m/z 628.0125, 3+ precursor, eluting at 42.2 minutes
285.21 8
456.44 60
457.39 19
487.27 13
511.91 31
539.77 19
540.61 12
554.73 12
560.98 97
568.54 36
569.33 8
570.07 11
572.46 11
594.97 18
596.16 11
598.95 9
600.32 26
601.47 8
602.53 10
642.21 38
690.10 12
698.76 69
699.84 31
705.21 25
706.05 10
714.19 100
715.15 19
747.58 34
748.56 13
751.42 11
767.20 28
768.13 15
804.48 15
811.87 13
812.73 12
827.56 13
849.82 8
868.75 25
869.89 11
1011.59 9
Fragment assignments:
456.44	y4
827.56	y7 +KKD
539.77	y10++ +PPG
568.54	y11++ +G
642.21	y12++ +F
698.76	y13++ +L
767.20	y14++ +H
511.91	y14+++
560.98	y15+++ +F
487.27	b4
600.32	b5 +L
747.58	b6 +F
804.48	b7 +G
714.19	b13++
811.87	b15++ +PV
868.75	b16++ +L
457.39	y4 13C
601.47	b5 13C
748.56	b6 13C
Suggested sequence: SDFHLFGPPGKKDPVLK
How sure: 0.99
PTMs: none; Chemical formula: C89H136N22O23; Calculated monoisotopic mass: 1881.0149 Da; Observed mass: 1881.016 Da; Residues whose order the peaks leave open: S1-D2, P8-G10, K11-D13, P14-V15

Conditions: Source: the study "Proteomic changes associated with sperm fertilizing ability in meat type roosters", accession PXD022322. Origin (species): Gallus gallus. The sample: material: spermatozoa. Proteolysis: trypsin. The peptides were measured on LTQ Orbitrap Velos. The fragment scans are low resolution (about ±0.5 m/z).